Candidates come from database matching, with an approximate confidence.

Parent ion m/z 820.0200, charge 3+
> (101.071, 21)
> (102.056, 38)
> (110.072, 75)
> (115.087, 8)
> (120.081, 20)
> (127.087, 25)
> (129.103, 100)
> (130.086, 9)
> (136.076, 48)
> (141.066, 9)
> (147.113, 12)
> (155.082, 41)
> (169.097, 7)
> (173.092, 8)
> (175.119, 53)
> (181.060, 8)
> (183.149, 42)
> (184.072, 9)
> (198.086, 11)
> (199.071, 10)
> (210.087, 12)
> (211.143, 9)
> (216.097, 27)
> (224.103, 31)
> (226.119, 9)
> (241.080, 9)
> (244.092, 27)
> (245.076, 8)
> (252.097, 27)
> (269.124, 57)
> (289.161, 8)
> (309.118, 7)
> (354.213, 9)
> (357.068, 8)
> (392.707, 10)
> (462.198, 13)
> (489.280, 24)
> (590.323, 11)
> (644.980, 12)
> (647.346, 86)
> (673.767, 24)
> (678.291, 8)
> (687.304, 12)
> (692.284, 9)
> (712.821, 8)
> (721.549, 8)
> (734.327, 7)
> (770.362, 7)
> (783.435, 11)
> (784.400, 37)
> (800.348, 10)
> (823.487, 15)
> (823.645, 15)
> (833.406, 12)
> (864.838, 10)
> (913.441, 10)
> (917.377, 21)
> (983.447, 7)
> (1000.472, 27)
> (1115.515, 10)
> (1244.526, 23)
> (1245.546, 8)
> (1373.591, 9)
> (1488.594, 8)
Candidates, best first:
- NGPLNESQEDEEDSEHGTSLNR isolated at M+1 [90%]
Elemental formula: C96H149N31O45
Monoisotopic mass: 2456.0324 Da
Explained intensity: 60%
Cleavages seen: 13 of 21
Organism: Homo sapiens
Neutral mass: 2457.038 Da (M+1 peak)
Residues whose order the peaks leave open: N1-P3, L4-E9, S19-L20
Annotated peaks: 101.07 immonium Q, 102.06 immonium E, 110.07 immonium H, 127.09 GP-CO internal, 155.08 GP internal, 175.12 y1+, 183.15 PL-CO internal, 198.09 SQ-H2O internal, 211.14 PL internal, 216.10 SQ internal, 244.09 NE internal, 245.08 ED internal, 252.10 b3-NH3+, 269.12 b3+, 289.16 y2+, 392.71 y7++, 489.28 y4+, 590.32 y5+, 647.35 y6+, 678.29 y12-H2O++, 687.30 y12++, 784.40 y7+, 864.84 y15-NH3++, 913.44 y8+, 983.45 y9-NH3+, 1000.47 y9+, 1115.52 y10+, 1244.53 y11+, 1373.59 y12+, 1488.59 y13+

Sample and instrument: The sample under study is from Homo sapiens. Experimental condition: material: peripheral blood mononuclear cells; treatment: inflammatory stimulation plus dexamethasone; extract: nuclear proteins; method: Q Exactive LC-MS/MS. The protease here was trypsin. MS/MS fragmentation: HCD.